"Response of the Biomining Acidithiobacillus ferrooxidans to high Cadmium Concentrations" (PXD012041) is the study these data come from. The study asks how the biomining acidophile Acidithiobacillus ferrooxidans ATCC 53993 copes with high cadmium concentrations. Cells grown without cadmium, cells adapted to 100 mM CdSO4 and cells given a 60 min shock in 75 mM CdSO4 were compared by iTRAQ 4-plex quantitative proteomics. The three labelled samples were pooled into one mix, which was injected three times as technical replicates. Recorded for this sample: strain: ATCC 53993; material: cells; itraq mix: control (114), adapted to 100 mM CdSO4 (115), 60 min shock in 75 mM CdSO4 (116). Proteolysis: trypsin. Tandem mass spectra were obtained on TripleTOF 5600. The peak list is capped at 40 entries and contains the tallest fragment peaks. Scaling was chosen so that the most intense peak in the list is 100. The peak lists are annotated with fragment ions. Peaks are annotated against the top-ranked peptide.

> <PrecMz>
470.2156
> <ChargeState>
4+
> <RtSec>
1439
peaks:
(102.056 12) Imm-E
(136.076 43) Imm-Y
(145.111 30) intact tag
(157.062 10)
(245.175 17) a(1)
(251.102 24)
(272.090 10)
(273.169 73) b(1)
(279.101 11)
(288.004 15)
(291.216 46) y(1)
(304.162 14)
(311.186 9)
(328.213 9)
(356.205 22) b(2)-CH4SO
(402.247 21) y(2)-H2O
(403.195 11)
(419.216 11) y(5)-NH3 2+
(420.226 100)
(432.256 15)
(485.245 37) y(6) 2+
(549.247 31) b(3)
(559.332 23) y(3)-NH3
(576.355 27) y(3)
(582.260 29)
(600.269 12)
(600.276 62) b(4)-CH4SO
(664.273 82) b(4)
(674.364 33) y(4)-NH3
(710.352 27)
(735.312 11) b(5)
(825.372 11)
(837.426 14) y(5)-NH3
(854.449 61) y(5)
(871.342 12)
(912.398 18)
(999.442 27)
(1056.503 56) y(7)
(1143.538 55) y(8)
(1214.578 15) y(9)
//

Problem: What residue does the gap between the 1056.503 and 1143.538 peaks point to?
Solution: They sit 87.035 apart, and that matches serine (S) (residue mass 87.032).

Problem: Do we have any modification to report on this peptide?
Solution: Yes (an iTRAQ 4-plex tag on the N-terminus, oxidation on M2 and an iTRAQ 4-plex tag on K13).

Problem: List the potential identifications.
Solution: [+144.1021]-QM[+15.9949]EDASSDYDREK[+144.1021]
ID confidence: high

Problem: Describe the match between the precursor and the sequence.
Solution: The theoretical m/z is 470.2161, which gives an error of -1.0 ppm.

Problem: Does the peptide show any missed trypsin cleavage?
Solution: Missed after R11; count 1.

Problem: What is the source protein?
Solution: Chaperonin GroEL (groEL, B5EN19), residues 352 to 364.